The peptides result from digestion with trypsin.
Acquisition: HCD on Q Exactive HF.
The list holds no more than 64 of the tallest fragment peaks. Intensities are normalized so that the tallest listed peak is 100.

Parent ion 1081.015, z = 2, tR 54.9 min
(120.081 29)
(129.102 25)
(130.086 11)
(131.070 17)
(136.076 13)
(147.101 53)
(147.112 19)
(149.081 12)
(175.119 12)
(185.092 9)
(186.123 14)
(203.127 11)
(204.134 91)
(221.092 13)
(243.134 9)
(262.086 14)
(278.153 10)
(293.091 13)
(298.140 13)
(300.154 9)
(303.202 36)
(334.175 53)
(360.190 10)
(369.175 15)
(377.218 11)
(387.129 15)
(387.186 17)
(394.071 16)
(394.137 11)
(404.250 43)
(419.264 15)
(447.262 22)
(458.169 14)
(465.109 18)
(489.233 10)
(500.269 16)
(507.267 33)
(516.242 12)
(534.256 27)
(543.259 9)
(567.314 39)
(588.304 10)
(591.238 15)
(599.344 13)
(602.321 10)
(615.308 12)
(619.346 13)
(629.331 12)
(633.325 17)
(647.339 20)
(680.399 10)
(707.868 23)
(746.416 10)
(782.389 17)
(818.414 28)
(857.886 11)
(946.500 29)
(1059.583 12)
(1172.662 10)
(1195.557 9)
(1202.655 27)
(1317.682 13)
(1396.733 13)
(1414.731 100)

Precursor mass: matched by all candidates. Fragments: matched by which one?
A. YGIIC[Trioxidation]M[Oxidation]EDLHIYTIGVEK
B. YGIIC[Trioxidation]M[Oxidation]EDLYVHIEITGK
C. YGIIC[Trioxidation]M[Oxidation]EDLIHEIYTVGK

(C)
b and y ions with a match: 8 for A, 9 for B and 14 for C.

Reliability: highly likely
Ion assignments:
ion	m/z
y1-H2O	129.102
y1-NH3	130.086
Imm-Y	136.076
y1	147.112
y2-H2O	186.123
y2	204.134
b2	221.092
y3	303.202
b3	334.175
y4	404.250
a4	419.264
b4	447.262
int HEIY	543.259
y5	567.314
y6	680.399
y13++	782.389
y14++	857.886
y8	946.500
y9	1059.583
y10	1172.662